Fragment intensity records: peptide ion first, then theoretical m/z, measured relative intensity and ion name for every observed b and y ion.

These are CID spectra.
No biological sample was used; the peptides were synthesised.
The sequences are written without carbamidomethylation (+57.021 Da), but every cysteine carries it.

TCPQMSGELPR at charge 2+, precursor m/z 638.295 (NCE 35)
262.086 23 b2
272.172 6 y2
385.256 4 y3
487.197 2 b4
507.755 87 y9²⁺
571.320 5 y5
587.771 3 y10²⁺
618.237 5 b5
658.352 10 y6
705.269 3 b6
789.392 7 y7
891.333 4 b8
917.451 2 y8
1004.418 6 b9
1014.504 100 y9

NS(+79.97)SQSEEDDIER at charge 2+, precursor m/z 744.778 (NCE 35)
282.049 6 b2
304.162 24 y2
369.081 1 b3
417.246 23 y3
497.139 19 b4
532.273 29 y4
560.741 3 y9²⁺
584.171 4 b5
604.257 8 y10²⁺
647.299 45 y5
687.756 100 y11²⁺
713.214 10 b6
776.342 63 y6
842.256 6 b7
905.385 34 y7
957.283 11 b8
992.417 86 y8
1072.310 11 b9
1120.475 20 y9
1185.394 4 b10
1207.507 17 y10
1314.437 6 b11

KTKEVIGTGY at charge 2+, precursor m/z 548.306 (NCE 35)
182.081 16 y1
230.150 8 b2
239.103 42 y2
293.682 1 b5²⁺
340.150 14 y3
350.224 3 b6²⁺
358.245 11 b3
378.734 52 b7²⁺
397.172 28 y4
429.258 10 b8²⁺
457.769 23 b9²⁺
487.287 7 b4
510.256 43 y5
586.356 35 b5
609.324 12 y6
699.440 100 b6
738.367 8 y7
756.461 27 b7
857.509 34 b8
866.462 19 y8
914.531 10 b9
967.509 58 y9

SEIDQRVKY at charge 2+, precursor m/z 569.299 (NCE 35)
182.081 20 y1
217.082 49 b2
283.176 15 y4²⁺
310.176 29 y2
330.166 12 b3
347.206 15 y5²⁺
365.180 3 b6²⁺
404.719 8 y6²⁺
409.245 10 y3
414.714 7 b7²⁺
445.193 24 b4
461.261 100 y7²⁺
478.762 75 b8²⁺
525.783 8 y8²⁺
693.404 76 y5
729.353 22 b6
808.431 49 y6
828.421 97 b7
921.515 31 y7
956.516 29 b8

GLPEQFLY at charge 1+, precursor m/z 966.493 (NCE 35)
397.208 5 b4
525.267 12 b5
570.292 4 y4
672.335 31 b6
785.419 100 b7
796.388 26 y6

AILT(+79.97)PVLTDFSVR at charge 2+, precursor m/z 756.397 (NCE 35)
274.187 2 y2
298.213 7 b3
361.219 8 y3
362.685 2 y6²⁺
419.227 1 y7²⁺
479.227 7 b4
508.288 28 y4
517.287 12 y9²⁺
576.279 4 b5
607.794 70 y10²⁺
623.315 32 y5
664.336 45 y11²⁺
675.348 6 b6
720.879 8 y12²⁺
724.362 60 y6
788.432 4 b7
837.446 34 y7
889.479 2 b8
936.515 6 y8
1004.506 11 b9
1033.568 100 y9
1151.575 4 b10
1214.582 21 y10
1238.607 3 b11
1327.666 9 y11
1337.675 2 b12

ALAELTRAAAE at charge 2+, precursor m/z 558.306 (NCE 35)
185.128 3 b2
219.098 31 y2
256.166 4 b3
290.135 5 y3
361.172 10 y4
385.208 7 b4
413.743 4 b8²⁺
449.261 27 b9²⁺
466.246 10 y9²⁺
484.780 49 b10²⁺
498.292 12 b5
517.273 12 y5
522.788 3 y10²⁺
599.340 6 b6
618.321 23 y6
731.405 13 y7
755.441 25 b7
826.478 16 b8
860.447 8 y8
897.515 100 b9
931.484 14 y9
968.552 42 b10

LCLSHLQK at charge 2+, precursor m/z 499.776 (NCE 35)
147.113 5 y1
274.122 33 b2
275.171 9 y2
306.677 1 y5²⁺
363.219 3 y6²⁺
387.206 8 b3
388.255 14 y3
426.723 6 b7²⁺
443.234 43 y7²⁺
474.238 5 b4
525.314 14 y4
611.297 11 b5
612.346 40 y5
724.381 22 b6
725.430 100 y6
852.440 30 b7
885.461 7 y7

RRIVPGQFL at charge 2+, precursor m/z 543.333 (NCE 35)
263.185 2 b4²⁺
279.170 32 y2
311.711 3 b5²⁺
313.210 8 b2
340.222 11 b6²⁺
404.251 62 b7²⁺
407.229 3 y3
426.294 7 b3
464.250 96 y4
465.282 6 y8²⁺
477.785 100 b8²⁺
525.362 72 b4
561.303 66 y5
660.372 15 y6
679.436 6 b6
773.456 4 y7
807.495 14 b7
929.557 5 y8
954.563 2 b8

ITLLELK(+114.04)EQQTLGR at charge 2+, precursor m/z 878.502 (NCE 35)
328.223 7 b3
345.224 16 y3
441.307 7 b4
446.272 42 y4
537.289 4 y8²⁺
570.350 22 b5
574.331 35 y5
593.831 6 y9²⁺
655.869 4 b10²⁺
658.352 6 y10²⁺
683.434 15 b6
702.389 54 y6
706.393 3 b11²⁺
714.894 29 y11²⁺
762.935 9 b12²⁺
771.436 34 y12²⁺
821.960 83 y13²⁺
831.432 100 y7
925.572 30 b7
1054.614 22 b8
1073.570 88 y8
1182.673 18 b9
1186.654 63 y9
1310.731 23 b10
1315.696 47 y10
1411.779 11 b11
1428.781 6 y11
1524.863 26 b12
1541.865 3 y12
1581.885 7 b13

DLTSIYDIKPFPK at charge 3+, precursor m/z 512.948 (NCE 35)
229.118 8 b2
330.166 3 b3
365.237 26 y6²⁺
488.287 5 y4
504.282 4 y8²⁺
560.824 5 y9²⁺
604.340 28 y10²⁺
654.864 100 y11²⁺

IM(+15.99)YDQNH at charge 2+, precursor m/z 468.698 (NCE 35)
156.077 2 y1
261.127 18 b2
270.120 1 y2
398.178 5 y3
412.156 15 y6²⁺
424.190 6 b3
513.205 10 y4
539.217 4 b4
676.269 100 y5
781.319 2 b6
823.304 7 y6

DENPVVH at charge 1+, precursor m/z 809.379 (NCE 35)
245.077 2 b2
255.145 16 y2
354.214 4 y3
359.120 14 b3
451.266 40 y4
456.173 17 b4
555.241 60 b5
565.309 33 y5
654.309 100 b6
694.352 40 y6